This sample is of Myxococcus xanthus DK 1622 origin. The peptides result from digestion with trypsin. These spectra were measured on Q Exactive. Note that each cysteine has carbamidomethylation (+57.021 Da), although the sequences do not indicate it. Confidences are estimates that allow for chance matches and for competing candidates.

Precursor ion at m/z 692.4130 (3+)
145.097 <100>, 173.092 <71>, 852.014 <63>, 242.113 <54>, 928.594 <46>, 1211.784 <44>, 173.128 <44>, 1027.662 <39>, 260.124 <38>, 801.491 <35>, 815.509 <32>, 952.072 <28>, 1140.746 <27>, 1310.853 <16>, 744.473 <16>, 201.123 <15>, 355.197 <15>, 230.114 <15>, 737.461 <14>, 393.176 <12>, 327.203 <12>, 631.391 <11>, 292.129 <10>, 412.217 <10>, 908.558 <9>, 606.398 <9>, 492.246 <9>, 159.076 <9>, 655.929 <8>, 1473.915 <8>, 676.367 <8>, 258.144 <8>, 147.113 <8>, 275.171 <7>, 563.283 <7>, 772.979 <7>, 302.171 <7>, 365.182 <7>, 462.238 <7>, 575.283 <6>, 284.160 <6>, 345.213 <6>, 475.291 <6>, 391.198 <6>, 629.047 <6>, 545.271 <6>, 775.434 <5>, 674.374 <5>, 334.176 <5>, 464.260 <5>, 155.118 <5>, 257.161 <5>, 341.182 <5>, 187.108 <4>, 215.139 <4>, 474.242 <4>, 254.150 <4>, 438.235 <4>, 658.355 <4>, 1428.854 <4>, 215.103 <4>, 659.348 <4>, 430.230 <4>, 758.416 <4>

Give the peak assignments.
{"147.113": "y1+", "275.171": "y2+", "475.291": "y4+", "631.391": "y5+", "744.473": "y6+", "815.509": "y7+", "928.594": "y8+", "1027.662": "y9+", "1140.746": "y10+", "1211.784": "y11+", "606.398": "y11++", "1310.853": "y12+", "655.929": "y12++", "1473.915": "y13+", "737.461": "y13++", "772.979": "y14++", "801.491": "y15++", "852.014": "y16++", "908.558": "y17++", "952.072": "y18++", "173.092": "b2+", "260.124": "b3+", "257.161": "y2-H2O+", "258.144": "y2-NH3+", "242.113": "b3-H2O+", "355.197": "b4-H2O+", "145.097": "a2+", "159.076": "int. AS", "173.128": "int. SI-CO", "201.123": "int. SI", "215.139": "int. IT", "230.114": "int. TGA", "284.160": "int. SIT-H2O", "292.129": "int. GAY", "302.171": "int. SIT", "334.176": "int. AYV", "391.198": "int. GAYV", "393.176": "int. TGAY"}

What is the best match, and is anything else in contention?
TASITGAYVALVLALRSLQK
Conf.: firm
Runners-up: n/a

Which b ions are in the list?
b2 and b3.

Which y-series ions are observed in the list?
y1, y2, y4, y5, y6, y7, y8, y9, y10, y11, y12, y13, y14, y15, y16, y17 and y18.